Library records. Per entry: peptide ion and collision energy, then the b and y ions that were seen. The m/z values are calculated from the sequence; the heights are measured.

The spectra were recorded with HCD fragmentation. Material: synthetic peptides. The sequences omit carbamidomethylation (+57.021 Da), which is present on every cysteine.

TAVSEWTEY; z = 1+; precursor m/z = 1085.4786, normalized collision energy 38
173.092; 999 = b2
182.081; 120 = y1
272.160; 270 = b3
311.124; 30 = y2
359.193; 120 = b4
412.171; 20 = y3
488.235; 50 = b5
674.314; 50 = b6
775.362; 30 = b7

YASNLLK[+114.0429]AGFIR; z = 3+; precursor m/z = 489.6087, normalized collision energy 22
175.119; 60 = y1
235.108; 340 = b2
282.169; 30 = y5^2+
288.203; 70 = y2
322.140; 40 = b3
403.238; 619 = y6^2+
435.271; 110 = y3
436.183; 40 = b4
452.748; 100 = b7^2+
459.780; 200 = y7^2+
488.267; 50 = b8^2+
492.293; 799 = y4
516.322; 100 = y8^2+
549.267; 280 = b5
563.330; 999 = y5
573.343; 70 = y9^2+
616.859; 969 = y10^2+
652.378; 420 = y11^2+
662.351; 230 = b6
805.468; 310 = y6
904.489; 30 = b7
918.552; 80 = y7
1031.636; 20 = y8

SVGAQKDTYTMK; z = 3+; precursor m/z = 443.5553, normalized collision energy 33
147.113; 599 = y1
187.108; 480 = b2
244.129; 90 = b3
278.153; 420 = y2
379.201; 300 = y3
443.721; 90 = y7^2+
507.750; 70 = y8^2+
526.256; 30 = b10^2+
542.264; 150 = y4
543.268; 170 = y9^2+
571.779; 999 = y10^2+
621.313; 50 = y11^2+
643.312; 270 = y5
686.347; 10 = b7
758.339; 549 = y6
886.434; 450 = y7
1014.492; 70 = y8

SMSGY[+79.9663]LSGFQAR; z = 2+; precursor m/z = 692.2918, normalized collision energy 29
175.119; 160 = y1
219.080; 410 = b2
246.156; 150 = y2
306.112; 130 = b3
363.133; 20 = b4
374.215; 200 = y3
521.283; 160 = y4
539.740; 90 = y9^2+
578.305; 569 = y5
583.255; 470 = y10^2+
606.163; 90 = b5
648.776; 30 = y11^2+
665.337; 999 = y6
778.421; 819 = y7
1021.450; 220 = y8
1078.472; 519 = y9
1165.504; 769 = y10

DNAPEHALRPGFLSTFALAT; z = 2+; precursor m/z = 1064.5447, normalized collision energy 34
120.066; 51 = y1
191.103; 93 = y2
230.077; 628 = b2
301.114; 247 = b3
304.187; 21 = y3
398.167; 21 = b4
527.210; 41 = b5
579.786; 10 = b11^2+
623.340; 10 = y6
653.320; 124 = b12^2+
664.269; 165 = b6
709.862; 185 = b13^2+
710.372; 124 = y7
735.306; 185 = b7
753.378; 206 = b14^2+
803.902; 402 = b15^2+
848.390; 103 = b8
877.436; 525 = b16^2+
912.955; 999 = b17^2+
914.491; 21 = y17^2+
969.497; 247 = b18^2+
1004.491; 227 = b9
1005.016; 113 = b19^2+
1124.599; 21 = y11
1280.700; 31 = y12
1305.633; 10 = b12
1393.784; 21 = y13

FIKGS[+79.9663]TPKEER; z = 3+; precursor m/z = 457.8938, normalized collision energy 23
175.119; 50 = y1
261.160; 150 = b2
304.162; 60 = y2
329.680; 80 = y5^2+
380.203; 30 = y6^2+
433.204; 40 = y3
492.213; 30 = y8^2+
534.760; 40 = b9^2+
556.261; 999 = y9^2+
561.299; 30 = y4
599.281; 20 = b10^2+
612.803; 190 = y10^2+
658.352; 30 = y5

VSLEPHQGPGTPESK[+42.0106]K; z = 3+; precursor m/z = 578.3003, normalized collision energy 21
159.113; 100 = y2^2+
187.108; 230 = b2
300.192; 20 = b3
315.676; 130 = y5^2+
404.250; 10 = y3
424.717; 10 = b8^2+
429.234; 100 = b4
443.237; 30 = y8^2+
471.748; 10 = y9^2+
501.754; 10 = b10^2+
535.777; 20 = y10^2+
552.278; 100 = b11^2+
604.307; 50 = y11^2+
630.346; 170 = y5
652.833; 719 = y12^2+
663.346; 10 = b6
708.841; 30 = b14^2+
717.355; 250 = y13^2+
773.897; 999 = y14^2+
788.415; 10 = y7
817.413; 839 = y15^2+
848.426; 10 = b8
942.489; 20 = y9
1103.548; 40 = b11

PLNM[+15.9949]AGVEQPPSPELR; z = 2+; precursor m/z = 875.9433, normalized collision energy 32
175.119; 190 = y1
211.144; 130 = b2
288.203; 100 = y2
325.187; 220 = b3
472.222; 130 = b4
514.298; 160 = y4
698.383; 110 = y6
699.349; 70 = b7
795.436; 999 = y7
828.392; 70 = b8
923.495; 240 = y8
956.451; 90 = b9
1052.537; 300 = y9
1151.605; 150 = y10
1208.627; 410 = y11
1237.588; 50 = b12
1279.664; 280 = y12
1540.742; 70 = y14

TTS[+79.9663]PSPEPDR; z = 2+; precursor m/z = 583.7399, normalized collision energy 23
175.119; 330 = y1
203.103; 450 = b2
370.101; 440 = b3
387.199; 360 = y3
399.193; 110 = y7^2+
482.692; 460 = y8^2+
533.216; 130 = y9^2+
554.186; 140 = b5
613.294; 509 = y5
700.326; 60 = y6
780.281; 190 = b7
797.379; 999 = y7
964.377; 509 = y8

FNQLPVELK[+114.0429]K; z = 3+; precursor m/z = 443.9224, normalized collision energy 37
147.113; 100 = y1
262.119; 470 = b2
389.251; 829 = y2
390.177; 999 = b3
414.253; 100 = y6^2+
502.335; 410 = y3
503.261; 410 = b4
600.314; 120 = b5
631.377; 539 = y4
699.382; 20 = b6
730.446; 210 = y5
827.499; 250 = y6
940.583; 20 = y7

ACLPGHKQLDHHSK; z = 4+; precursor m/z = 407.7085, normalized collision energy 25
147.113; 20 = y1
186.106; 20 = y3^2+
232.075; 320 = b2
234.145; 50 = y2
246.129; 410 = y6^3+
254.635; 110 = y4^2+
345.159; 30 = b3
371.204; 60 = y3
377.200; 40 = y9^3+
396.207; 30 = y10^3+
428.558; 999 = y11^3+
466.253; 519 = y12^3+
496.767; 40 = y8^2+
508.263; 90 = y4
519.597; 160 = y13^3+
560.782; 30 = b10^2+
565.297; 60 = y9^2+
593.807; 170 = y10^2+
623.290; 40 = y5
642.334; 949 = y11^2+
736.374; 30 = y6
864.432; 30 = y7
992.527; 10 = y8

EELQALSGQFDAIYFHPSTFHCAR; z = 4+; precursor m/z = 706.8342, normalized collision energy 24
175.119; 42 = y1
259.092; 284 = b2
372.177; 105 = b3
406.187; 32 = y3
474.884; 53 = y11^3+
488.227; 116 = y8^2+
500.235; 105 = b4
536.258; 53 = y13^3+
556.756; 137 = y9^2+
571.272; 221 = b5
574.600; 53 = y14^3+
623.623; 147 = y15^3+
630.291; 210 = y10^2+
684.356; 252 = b6
685.316; 137 = y17^3+
711.822; 820 = y11^2+
714.327; 315 = y18^3+
752.021; 337 = y19^3+
768.364; 452 = y12^2+
771.388; 74 = b7
775.701; 168 = y20^3+
803.883; 620 = y13^2+
807.050; 32 = b21^3+
818.387; 42 = y21^3+
828.410; 32 = b8
856.081; 42 = y22^3+
861.396; 999 = y14^2+
934.930; 957 = y15^2+
956.468; 116 = b9
975.447; 294 = y8
998.960; 53 = y16^2+
1027.470; 168 = y17^2+
1070.987; 315 = y18^2+
1112.505; 53 = y9
1127.529; 42 = y19^2+
1163.047; 42 = y20^2+
1218.564; 32 = b11
1289.601; 32 = b12

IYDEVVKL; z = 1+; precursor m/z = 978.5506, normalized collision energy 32
260.197; 430 = y2
277.155; 370 = b2
359.265; 200 = y3
392.182; 599 = b3
458.334; 60 = y4
521.224; 999 = b4
587.376; 60 = y5
620.293; 420 = b5
702.403; 50 = y6
719.361; 60 = b6
865.467; 100 = y7